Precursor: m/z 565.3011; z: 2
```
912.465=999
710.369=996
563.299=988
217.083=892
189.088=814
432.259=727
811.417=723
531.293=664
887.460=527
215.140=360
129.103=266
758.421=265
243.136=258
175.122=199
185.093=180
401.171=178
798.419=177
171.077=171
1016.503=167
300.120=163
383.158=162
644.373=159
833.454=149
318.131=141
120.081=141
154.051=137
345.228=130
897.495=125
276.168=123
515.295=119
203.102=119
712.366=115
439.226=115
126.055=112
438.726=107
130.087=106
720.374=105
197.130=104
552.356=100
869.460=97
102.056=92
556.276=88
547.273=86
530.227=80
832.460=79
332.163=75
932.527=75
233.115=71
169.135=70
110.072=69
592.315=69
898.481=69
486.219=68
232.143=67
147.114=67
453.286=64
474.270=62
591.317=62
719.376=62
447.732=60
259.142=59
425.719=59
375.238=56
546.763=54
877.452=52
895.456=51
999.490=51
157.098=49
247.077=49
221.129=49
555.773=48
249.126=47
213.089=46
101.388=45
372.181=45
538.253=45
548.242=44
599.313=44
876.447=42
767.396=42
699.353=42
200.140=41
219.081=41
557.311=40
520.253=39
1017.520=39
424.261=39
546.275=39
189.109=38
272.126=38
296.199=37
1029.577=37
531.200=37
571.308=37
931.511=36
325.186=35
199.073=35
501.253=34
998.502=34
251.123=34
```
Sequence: LEENIGELGR, probability 99%
Modified residues: none
Calculated mass: 1128.5775 Da
Intensity explained: 21%
Cleavages seen: 9 of 9
Protein's organism: Acididesulfobacillus acetoxydans
What each peak is: 531.293 is y5 | 887.460 is y8 | 215.140 is a2 | 758.421 is y7 | 243.136 is b2 | 175.122 is y1 | 1016.503 is y9 | 644.373 is y6 | 345.228 is y3 | 869.460 is y8-H2O | 102.056 is imm E | 486.219 is b4 | 232.143 is y2 | 474.270 is y4 | 999.490 is y9-NH3 | 372.181 is b3 | 599.313 is b5 | 998.502 is y9-H2O
Probably mixed in: SETTFMGVTR, 2+, precursor 564.78. Ions: 217.083 is b2 | 276.168 is y2 | 318.131 is b3 | 375.238 is y3 | 432.259 is y4 | 563.299 is y5 | 710.369 is y6 | 811.417 is y7 | 912.465 is y8

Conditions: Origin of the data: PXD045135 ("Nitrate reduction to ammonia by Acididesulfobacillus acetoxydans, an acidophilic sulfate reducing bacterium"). Species sampled: Acididesulfobacillus acetoxydans. Experimental condition: strain: DSM 29876; material: cells; medium: anoxic basal medium with glycerol and yeast extract; time: mid-exponential phase; treatment: nitrate as electron acceptor (20 mM nitrate). Digested with trypsin. The spectra come from Orbitrap Exploris 480, and fragmentation was by HCD.